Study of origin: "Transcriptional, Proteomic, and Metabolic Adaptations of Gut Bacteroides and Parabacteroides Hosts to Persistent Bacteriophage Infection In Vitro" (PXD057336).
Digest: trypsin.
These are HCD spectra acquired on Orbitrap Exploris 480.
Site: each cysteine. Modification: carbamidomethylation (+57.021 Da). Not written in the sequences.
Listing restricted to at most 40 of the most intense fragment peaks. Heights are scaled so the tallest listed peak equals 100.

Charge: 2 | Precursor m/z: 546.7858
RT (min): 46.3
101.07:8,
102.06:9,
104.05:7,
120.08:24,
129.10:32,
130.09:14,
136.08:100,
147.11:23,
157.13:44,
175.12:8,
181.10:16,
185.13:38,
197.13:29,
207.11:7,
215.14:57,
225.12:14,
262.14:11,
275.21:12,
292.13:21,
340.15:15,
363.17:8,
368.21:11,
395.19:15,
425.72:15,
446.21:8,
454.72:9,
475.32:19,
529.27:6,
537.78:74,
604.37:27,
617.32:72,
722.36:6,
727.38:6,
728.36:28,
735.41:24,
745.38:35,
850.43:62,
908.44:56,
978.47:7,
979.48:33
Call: LAYQAGNLDK
Estimated probability: 0.50
Next best: LAYQAGNIDK [0.50]
Precursor neutral mass: 1091.557 Da
Fragment ions (first sequence):
y1 147.11
y2 262.14
y6 617.32
y7 745.38
y8 908.44
y8(2+) 454.72
y9 979.48
b2 185.13
y1-H2O 129.10
y1-NH3 130.09
y7-NH3 728.36
y8-NH3(2+) 446.21
b5-H2O 529.27
a2 157.13
precursor-H2O(2+) 537.78
int(YQ) 292.13
int(AYQ) 363.17
imm(Q) 101.07
imm(Y) 136.08